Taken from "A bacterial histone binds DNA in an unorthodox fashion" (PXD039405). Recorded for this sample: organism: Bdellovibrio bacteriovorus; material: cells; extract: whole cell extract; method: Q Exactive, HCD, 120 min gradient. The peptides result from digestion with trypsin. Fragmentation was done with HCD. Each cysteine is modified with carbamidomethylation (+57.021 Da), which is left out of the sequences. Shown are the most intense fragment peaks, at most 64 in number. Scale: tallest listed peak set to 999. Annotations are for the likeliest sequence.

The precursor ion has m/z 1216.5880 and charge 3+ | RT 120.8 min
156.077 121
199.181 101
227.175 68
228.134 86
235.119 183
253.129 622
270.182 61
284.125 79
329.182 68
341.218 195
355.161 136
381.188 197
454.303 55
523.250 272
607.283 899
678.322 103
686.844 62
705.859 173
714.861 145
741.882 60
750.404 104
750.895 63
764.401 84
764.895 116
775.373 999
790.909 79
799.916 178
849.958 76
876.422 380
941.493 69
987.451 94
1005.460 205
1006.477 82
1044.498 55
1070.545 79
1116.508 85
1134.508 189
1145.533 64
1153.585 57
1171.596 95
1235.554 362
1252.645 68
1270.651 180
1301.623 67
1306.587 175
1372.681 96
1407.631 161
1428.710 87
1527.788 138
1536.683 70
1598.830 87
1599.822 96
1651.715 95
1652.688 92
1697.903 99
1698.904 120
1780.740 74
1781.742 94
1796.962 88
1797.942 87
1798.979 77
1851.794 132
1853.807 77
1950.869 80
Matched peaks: [(156.08, "y1 +H"), (253.13, "y2 +P"), (381.19, "y4 +GA"), (607.28, "y6 +PE"), (678.32, "y7 +A"), (775.37, "y8 +P"), (876.42, "y9 +T"), (1005.46, "y10 +E"), (1134.51, "y11 +E"), (1235.55, "y12 +T"), (1306.59, "y13 +A"), (1407.63, "y14 +T"), (1536.68, "y15 +E"), (1651.72, "y16 +D"), (1780.74, "y17 +E"), (1851.79, "y18 +A"), (1950.87, "y19 +V"), (227.18, "b2 +LI"), (341.22, "b3 +N"), (454.30, "b4 +I"), (941.49, "b8"), (1070.55, "b9 +E"), (1171.60, "b10 +T"), (1270.65, "b11 +V"), (1428.71, "b13 +TG"), (714.86, "b13++"), (1527.79, "b14 +V"), (764.40, "b14++"), (1598.83, "b15 +A"), (799.92, "b15++"), (1697.90, "b16 +V"), (1796.96, "b17 +V"), (235.12, "y2-H2O"), (987.45, "y10-H2O"), (1116.51, "y11-H2O"), (1153.59, "b10-H2O"), (1252.65, "b11-H2O"), (705.86, "b13-H2O++"), (790.91, "b15-H2O++"), (199.18, "a2"), (228.13, "int(IN)"), (270.18, "int(VAV)"), (284.13, "int(PEG)"), (329.18, "int(TGVA)"), (355.16, "int(APEG)"), (523.25, "int(PAPEGA)"), (1599.82, "b15 isotope"), (1698.90, "b16 isotope"), (1781.74, "y17 isotope")]
Proposed peptide: LINIDEKDETVTGVAVVAEDETATEETPAPEGAPH (very strong, 99%)
Molecular formula: C155H247N39O62; Calculated monoisotopic mass: 3646.7374 Da; Intensity explained: 88%; Cleavages seen: 27 of 34; Source protein: DNA gyrase subunit A (gyrA, Q6MRR7); Location: 793-827; Protein's organism: Bdellovibrio bacteriovorus; Residues whose order the peaks leave open: D5-D8, T12-G13, P30-E31, G32-A33